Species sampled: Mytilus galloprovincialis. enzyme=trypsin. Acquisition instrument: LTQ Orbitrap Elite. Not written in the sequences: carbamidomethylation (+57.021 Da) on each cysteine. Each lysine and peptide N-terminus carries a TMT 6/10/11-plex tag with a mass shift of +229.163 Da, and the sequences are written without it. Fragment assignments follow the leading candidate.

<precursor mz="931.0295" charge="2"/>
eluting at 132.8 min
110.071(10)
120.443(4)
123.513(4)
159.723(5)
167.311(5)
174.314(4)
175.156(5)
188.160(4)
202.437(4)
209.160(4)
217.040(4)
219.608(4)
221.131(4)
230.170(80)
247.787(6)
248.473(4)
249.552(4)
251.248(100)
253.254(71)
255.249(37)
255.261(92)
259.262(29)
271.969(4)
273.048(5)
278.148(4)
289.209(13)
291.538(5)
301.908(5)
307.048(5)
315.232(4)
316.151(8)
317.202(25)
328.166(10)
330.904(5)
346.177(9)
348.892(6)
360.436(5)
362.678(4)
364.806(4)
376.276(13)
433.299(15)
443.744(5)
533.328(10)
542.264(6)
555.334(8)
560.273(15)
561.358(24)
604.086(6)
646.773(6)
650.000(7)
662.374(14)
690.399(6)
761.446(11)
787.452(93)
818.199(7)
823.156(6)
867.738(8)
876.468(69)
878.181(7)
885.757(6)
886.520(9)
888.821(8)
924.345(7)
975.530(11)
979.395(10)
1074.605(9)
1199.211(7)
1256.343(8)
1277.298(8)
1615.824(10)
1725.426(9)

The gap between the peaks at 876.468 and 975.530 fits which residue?
Gap: 99.062 | Match: valine (V) | Residue mass: 99.068

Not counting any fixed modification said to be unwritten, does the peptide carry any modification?
Negative.

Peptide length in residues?
Its length is 14 residues.

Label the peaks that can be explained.
230.170 → whole tag
289.209 → a1
316.151 → int(TVD)
317.202 → b1
328.166 → int(PFT-18)
346.177 → int(PFT)
376.276 → y1
433.299 → y2
533.328 → a3
560.273 → int(PFTVD)
561.358 → y4
662.374 → b4
690.399 → y5
761.446 → b5
787.452 → y6
876.468 → b6
886.520 → y7
975.530 → b7
1074.605 → b8

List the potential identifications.
SPFTVDVVPEGAGK [99%]

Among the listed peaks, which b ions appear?
b1, b4, b5, b6, b7 and b8.

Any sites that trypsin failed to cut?
None.

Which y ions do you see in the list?
y1, y2, y4, y5, y6 and y7.

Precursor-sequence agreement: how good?
Computed m/z 931.0272, giving +2.5 ppm error.